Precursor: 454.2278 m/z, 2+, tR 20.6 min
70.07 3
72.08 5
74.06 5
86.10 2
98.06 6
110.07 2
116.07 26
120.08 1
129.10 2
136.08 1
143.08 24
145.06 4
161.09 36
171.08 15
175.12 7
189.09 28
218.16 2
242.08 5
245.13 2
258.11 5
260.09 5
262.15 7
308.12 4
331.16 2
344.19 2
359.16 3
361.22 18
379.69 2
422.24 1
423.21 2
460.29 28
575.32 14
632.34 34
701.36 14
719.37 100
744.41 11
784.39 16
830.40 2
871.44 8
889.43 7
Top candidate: STSGDVVSR 99%
Modified residues: none | Mass error: +0.4 ppm | Intensity explained: 73% | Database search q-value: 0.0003 | Source protein: Protein salvador homolog 1 (SAV1, Q9H4B6) | Residues: 61-69 | Observed mass: 906.441 Da
Fragment matches:
y1 175.12
y2 262.15
y3 361.22
y4 460.29
y5 575.32
y6 632.34
y7 719.37
b2 189.09
y2-NH3 245.13
y3-NH3 344.19
y7-H2O 701.36
b2-H2O 171.08
b3-H2O 258.11
a2 161.09
int. SG 145.06
int. SGD-H2O 242.08
int. SGD 260.09
int. SGDV 359.16
imm(V) 72.08
imm(T) 74.06

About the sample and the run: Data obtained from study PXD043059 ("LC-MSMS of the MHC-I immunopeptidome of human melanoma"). In terms of species, the sample is from Homo sapiens. Experimental condition: extract: MHC class I immunoprecipitated peptides. Take into account that no protease digestion was applied to these peptides. Note that the instrument was orbitrap.